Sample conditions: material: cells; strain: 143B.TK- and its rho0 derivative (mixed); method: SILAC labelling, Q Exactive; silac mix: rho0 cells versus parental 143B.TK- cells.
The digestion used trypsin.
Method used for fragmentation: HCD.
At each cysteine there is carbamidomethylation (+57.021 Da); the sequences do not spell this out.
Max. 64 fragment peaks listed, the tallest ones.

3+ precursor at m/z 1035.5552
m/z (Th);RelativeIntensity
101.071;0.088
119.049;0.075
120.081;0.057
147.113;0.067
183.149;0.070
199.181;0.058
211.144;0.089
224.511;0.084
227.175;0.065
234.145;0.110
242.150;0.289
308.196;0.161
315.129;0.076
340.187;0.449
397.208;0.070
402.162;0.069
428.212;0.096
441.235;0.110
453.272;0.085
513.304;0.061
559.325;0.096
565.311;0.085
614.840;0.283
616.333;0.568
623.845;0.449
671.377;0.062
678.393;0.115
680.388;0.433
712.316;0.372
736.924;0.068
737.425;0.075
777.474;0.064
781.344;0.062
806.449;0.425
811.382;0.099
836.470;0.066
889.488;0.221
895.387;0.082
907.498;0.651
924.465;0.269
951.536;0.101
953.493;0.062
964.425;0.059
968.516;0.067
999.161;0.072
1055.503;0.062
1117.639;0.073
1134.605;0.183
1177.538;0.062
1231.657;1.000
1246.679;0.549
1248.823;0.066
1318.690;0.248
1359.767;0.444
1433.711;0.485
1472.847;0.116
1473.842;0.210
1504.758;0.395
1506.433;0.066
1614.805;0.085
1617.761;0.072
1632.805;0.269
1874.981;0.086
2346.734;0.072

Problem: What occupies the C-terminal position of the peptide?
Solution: The residue is lysine (K).

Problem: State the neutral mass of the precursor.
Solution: Computed: 3103.644 Da. Method: (m/z − 1.00728) × 3.

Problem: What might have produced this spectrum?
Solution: {"(carb)-ALSHILQTPIEIIQADSPPIIVGEEYSK": "secure"}

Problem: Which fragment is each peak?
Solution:
147.113  y1
234.145  y2
397.208  y3
712.316  y6
811.382  y7
924.465  y8
1134.605  y10
1231.657  y11
616.333  y11++
1318.690  y12
1433.711  y13
1504.758  y14
1632.805  y15
565.311  b5
678.393  b6
806.449  b7
907.498  b8
1117.639  b10
559.325  b10++
1246.679  b11
623.845  b11++
1359.767  b12
680.388  b12++
1472.847  b13
736.924  b13++
836.470  b15++
1614.805  y15-H2O
889.488  b8-H2O
614.840  b11-H2O++
671.377  b12-H2O++
183.149  int(PI-CO)
199.181  int(IL-CO)
211.144  int(PI)
227.175  int(IL)
242.150  int(LQ)
308.196  int(PPI)
315.129  int(QAD)
340.187  int(PIE)
402.162  int(QADS)
428.212  int(IQAD)
441.235  int(TPIE)
453.272  int(PIEI)
101.071  imm(Q)
737.425  b13++ M+1

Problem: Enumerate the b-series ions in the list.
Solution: b5, b6, b7, b8, b10, b11, b12, b13 and b15.